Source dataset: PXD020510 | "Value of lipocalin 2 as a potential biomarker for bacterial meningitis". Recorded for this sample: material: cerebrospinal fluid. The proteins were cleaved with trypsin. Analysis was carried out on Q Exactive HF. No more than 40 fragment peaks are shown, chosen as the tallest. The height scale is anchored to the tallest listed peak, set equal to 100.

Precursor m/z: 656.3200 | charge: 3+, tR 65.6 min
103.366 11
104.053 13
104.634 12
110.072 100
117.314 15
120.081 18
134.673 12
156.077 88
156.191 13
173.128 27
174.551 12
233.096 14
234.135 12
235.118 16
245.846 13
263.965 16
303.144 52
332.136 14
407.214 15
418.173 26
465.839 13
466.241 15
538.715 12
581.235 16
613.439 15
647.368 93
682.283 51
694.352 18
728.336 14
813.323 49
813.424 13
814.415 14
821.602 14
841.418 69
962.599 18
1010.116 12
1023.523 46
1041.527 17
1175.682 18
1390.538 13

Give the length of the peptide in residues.
16 residues.

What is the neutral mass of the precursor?
Neutral mass = 3 × (m/z − 1.00728) = 1965.938 Da.

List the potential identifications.
ISQHLDFISIMTYDFH
Reliability: 0.99
Other possibilities: -

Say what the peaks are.
156.077 [y(1)], 303.144 [y(2)], 418.173 [y(3)], 581.235 [y(4)], 682.283 [y(5)], 813.323 [y(6)], 466.241 [b(4)], 694.352 [b(6)], 841.418 [b(7)], 1041.527 [b(9)], 1023.523 [b(9)-H2O], 173.128 [a(2)], 813.424 [a(7)], 233.096 [MT internal], 104.053 [imm. M], 110.072 [imm. H], 120.081 [imm. F]

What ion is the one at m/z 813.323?
What appears at m/z 813.323 is y(6), namely the last 6 residues (MTYDFH), charge 1+.

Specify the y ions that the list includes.
y1, y2, y3, y4, y5 and y6.